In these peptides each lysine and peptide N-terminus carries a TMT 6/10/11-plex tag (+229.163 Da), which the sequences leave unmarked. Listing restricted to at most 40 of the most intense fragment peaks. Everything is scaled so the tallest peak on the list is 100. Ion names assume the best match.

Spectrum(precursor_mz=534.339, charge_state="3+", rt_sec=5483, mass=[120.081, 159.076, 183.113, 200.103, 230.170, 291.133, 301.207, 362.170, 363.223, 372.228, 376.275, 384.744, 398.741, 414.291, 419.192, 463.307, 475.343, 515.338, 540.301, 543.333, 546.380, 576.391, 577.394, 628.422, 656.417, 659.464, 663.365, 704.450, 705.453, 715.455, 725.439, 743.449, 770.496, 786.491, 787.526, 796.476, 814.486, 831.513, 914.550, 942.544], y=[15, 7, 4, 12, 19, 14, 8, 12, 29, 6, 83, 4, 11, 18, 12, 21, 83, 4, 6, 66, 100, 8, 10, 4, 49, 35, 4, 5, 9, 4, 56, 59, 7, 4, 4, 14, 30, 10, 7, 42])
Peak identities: y3 546.380, y1 376.275, y2 475.343, b3 543.333, b5 743.449, b5-H2O 725.439, b4 656.417, b7 942.544, y4 659.464, b6 814.486, intact tag 230.170, b2 414.291, b6-H2O 796.476, int. AQ 200.103, b1 301.207, a7 914.550, y5-NH3 770.496, int. SA 159.076, a4 628.422, a3 515.338, a6 786.491, y5 787.526, a5 715.455
Assignment: AIELSAQLAVK (confidence 0.99)
Elemental formula: C67[13C]8H131N15[15N]2O20
Explained intensity: 80%
Protein: MICOS complex subunit Mic60 (Mitofilin, P91928)
Position in protein: 229-239
Taxon: Drosophila melanogaster
Precursor neutral mass: 1599.995 Da

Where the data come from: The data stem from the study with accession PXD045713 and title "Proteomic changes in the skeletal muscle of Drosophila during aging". Sample: Drosophila melanogaster. Sample details: run type: fraction series; strain: w1118; material: thorax (skeletal muscle), male; mixed conditions: age 1 week and 8 weeks; fraction: 1. The enzyme used for digestion was trypsin. Measured on Orbitrap Fusion (HCD).